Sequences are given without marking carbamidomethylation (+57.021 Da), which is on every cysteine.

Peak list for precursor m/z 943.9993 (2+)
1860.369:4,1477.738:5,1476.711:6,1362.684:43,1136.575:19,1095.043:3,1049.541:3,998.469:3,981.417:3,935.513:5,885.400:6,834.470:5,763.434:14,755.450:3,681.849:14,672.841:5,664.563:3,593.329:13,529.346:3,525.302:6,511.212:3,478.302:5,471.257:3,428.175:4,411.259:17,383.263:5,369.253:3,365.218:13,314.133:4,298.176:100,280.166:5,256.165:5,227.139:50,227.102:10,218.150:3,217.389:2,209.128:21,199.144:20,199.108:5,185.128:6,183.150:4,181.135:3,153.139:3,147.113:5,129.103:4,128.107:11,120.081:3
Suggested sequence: [Acetyl]-LAALNPESNTAGLDIFAK (confidence 85%)
Elemental formula: C84H135N21O28; Mass error: +2.9 ppm; Cleavages seen: 12 of 17; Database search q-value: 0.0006; From protein: Chloride intracellular channel protein 1 (CLIC1, O00299); Protein's organism: Homo sapiens; Measured neutral mass: 1885.984 Da
Ions assigned: 120.081 = immonium F | 128.107 = a1 | 129.103 = y1-H2O | 147.113 = y1 | 185.128 = int. AL | 199.108 = int. PE-CO | 199.144 = a2 | 209.128 = b2-H2O | 218.150 = y2 | 227.102 = int. PE | 227.139 = b2 | 256.165 = int. AAL | 280.166 = b3-H2O | 298.176 = b3 | 314.133 = int. PES | 365.218 = y3 | 383.263 = a4 | 411.259 = b4 | 428.175 = int. NPES | 478.302 = y4 | 525.302 = b5 | 593.329 = y5 | 672.841 = y13-H2O++ | 681.849 = y13++ | 763.434 = y7 | 834.470 = y8 | 935.513 = y9 | 1362.684 = y13

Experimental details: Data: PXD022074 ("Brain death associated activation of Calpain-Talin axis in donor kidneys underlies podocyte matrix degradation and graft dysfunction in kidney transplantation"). The biological material was derived from Homo sapiens. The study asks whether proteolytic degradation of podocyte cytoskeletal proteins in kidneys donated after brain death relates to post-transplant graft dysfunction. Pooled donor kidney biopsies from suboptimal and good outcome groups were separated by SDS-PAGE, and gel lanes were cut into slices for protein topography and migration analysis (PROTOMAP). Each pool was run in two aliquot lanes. Conditions of this sample: run type: fraction series; material: kidney cortex biopsy, pooled; fraction: gel slice 17. The protease here was trypsin. Measurements were performed with Q Exactive HF as the instrument.